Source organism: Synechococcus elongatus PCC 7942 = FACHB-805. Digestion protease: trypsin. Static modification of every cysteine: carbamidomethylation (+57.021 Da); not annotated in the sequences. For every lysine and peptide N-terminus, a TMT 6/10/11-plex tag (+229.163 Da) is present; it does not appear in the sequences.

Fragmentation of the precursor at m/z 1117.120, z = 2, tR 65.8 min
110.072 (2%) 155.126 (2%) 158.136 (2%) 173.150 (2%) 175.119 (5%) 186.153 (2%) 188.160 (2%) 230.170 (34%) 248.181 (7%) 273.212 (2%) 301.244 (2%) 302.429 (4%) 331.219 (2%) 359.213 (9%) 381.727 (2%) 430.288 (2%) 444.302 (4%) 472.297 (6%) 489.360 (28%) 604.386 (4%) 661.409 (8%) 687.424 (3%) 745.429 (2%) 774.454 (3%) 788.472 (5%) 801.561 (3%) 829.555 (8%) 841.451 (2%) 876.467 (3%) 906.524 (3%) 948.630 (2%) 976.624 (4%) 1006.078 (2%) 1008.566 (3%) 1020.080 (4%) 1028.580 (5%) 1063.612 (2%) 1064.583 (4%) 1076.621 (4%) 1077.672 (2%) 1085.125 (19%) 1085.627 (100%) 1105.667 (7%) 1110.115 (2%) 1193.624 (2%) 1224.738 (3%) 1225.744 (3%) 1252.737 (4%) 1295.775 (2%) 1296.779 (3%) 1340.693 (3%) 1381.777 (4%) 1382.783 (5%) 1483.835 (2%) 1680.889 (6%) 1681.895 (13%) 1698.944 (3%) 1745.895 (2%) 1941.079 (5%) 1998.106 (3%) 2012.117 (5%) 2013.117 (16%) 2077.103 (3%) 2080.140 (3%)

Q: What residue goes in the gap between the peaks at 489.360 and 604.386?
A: The gap is 115.026, which matches aspartate (D), residue mass 115.027.

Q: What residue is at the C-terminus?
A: Residue: leucine or isoleucine (L/I).

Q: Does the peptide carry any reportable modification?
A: Yes - oxidation on M9.

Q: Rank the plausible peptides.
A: EIKFEFETM[Oxidation]DKL
Estimated confidence: confident

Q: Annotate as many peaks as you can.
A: 230.170 tag ion, 489.360 y2, 1085.125 p-CH4SO²⁺, 359.213 b1, 829.555 b3, 1105.667 b5, 1680.889 b10-CH4SO, 472.297 b2, 1382.783 b7 isotope, 788.472 y5-CH4SO, 976.624 b4, 1381.777 b7, 1252.737 b6, 604.386 y3, 1064.583 y7-CH4SO, 444.302 a2, 1340.693 y9-CH4SO, 1225.744 a6 isotope, 801.561 a3, 1224.738 a6, 687.424 y4-CH4SO, 1193.624 y8-CH4SO, 948.630 a4, 331.219 a1, 1077.672 a5

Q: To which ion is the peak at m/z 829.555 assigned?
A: What appears at m/z 829.555 is b3, namely the first 3 residues (EIK), charge 1+.

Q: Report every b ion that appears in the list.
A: b1, b2, b3, b4, b5, b6 and b7.

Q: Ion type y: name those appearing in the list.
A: y2 and y3.

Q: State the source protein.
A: Ribulose bisphosphate carboxylase large chain (cbbL, Q31NB3), residues 461 to 472.